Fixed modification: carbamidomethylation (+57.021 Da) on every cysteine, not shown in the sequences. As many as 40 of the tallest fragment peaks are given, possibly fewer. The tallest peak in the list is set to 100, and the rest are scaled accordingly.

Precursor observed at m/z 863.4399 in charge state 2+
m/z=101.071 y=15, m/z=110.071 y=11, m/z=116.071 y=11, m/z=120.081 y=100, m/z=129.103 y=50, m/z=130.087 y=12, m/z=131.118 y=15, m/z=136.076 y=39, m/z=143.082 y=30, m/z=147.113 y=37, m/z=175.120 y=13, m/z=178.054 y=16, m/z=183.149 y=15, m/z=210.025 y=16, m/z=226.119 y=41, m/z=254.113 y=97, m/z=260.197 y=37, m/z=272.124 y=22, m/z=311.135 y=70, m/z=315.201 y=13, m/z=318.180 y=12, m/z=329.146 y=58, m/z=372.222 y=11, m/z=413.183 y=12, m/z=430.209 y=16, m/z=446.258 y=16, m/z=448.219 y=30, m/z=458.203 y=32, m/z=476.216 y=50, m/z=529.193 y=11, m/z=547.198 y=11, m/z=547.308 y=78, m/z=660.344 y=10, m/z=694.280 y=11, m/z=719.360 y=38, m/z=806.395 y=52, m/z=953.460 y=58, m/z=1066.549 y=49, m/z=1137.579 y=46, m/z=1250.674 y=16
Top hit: [Acetyl]-TQGFLALFSGDTGEIK - 0.99
Formula: C78H120N18O26; Calculated monoisotopic mass: 1724.8621 Da; Matched intensity: 78%; Protein's organism: Homo sapiens; Precursor neutral mass: 1724.865 Da; Order not fixed by the main ion series: T1-Q2, G10-D11, G13-E14
Peak identities: {"immonium Q": 101.071, "a1": 116.071, "immonium F": 120.081, "y1-H2O": 129.103, "y1-NH3": 130.087, "y1": 147.113, "b2-H2O": 254.113, "y2": 260.197, "b2": 272.124, "b3-H2O": 311.135, "int GFL": 318.180, "b3": 329.146, "y4": 446.258, "a4": 448.219, "b4-H2O": 458.203, "b4": 476.216, "y5": 547.308, "b6": 660.344, "y7": 719.360, "y8": 806.395, "y9": 953.460, "y10": 1066.549, "y11": 1137.579, "y12": 1250.674}

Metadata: This one is from Homo sapiens. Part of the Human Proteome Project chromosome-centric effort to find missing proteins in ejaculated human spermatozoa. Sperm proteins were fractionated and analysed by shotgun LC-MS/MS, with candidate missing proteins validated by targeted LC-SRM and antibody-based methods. The sample: material: ejaculated spermatozoa. Proteolysis was carried out with trypsin. Fragmentation: HCD.